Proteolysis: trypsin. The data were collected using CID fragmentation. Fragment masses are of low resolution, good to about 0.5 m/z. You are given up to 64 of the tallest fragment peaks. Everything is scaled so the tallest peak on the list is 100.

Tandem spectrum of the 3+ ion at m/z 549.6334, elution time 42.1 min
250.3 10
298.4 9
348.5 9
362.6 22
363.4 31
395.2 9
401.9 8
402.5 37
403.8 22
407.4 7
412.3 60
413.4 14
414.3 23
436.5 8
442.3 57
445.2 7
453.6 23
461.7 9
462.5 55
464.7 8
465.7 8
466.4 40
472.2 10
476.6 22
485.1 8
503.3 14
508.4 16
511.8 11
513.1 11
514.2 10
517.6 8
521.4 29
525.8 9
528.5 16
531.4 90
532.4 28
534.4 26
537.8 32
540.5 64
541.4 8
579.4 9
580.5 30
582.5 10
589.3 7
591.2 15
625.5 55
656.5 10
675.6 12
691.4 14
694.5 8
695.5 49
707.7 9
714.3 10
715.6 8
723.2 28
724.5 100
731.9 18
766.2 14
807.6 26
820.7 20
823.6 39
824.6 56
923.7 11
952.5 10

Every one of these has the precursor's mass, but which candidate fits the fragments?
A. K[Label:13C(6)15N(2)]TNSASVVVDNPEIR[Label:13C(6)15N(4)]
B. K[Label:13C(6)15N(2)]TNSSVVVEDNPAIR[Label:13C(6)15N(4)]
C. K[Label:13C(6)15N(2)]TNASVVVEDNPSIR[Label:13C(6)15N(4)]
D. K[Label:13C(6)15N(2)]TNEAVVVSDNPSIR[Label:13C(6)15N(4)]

Selected: B, K[Label:13C(6)15N(2)]TNSSVVVEDNPAIR[Label:13C(6)15N(4)]. Matched b and y ions by option: 6 for A, 21 for B, 6 for C and 4 for D.

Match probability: 99%
Fragment matches: y2+ 298.4, y6++ 348.5, b8++ 412.3, y8++ 462.5, y4+ 466.4, b10++ 534.4, y5+ 580.5, b11-H2O++ 582.5, b6+ 625.5, b13++ 675.6, y6+ 695.5, b7+ 724.5, b14++ 731.9, b8+ 823.6, y7+ 824.6, y8+ 923.7, b9+ 952.5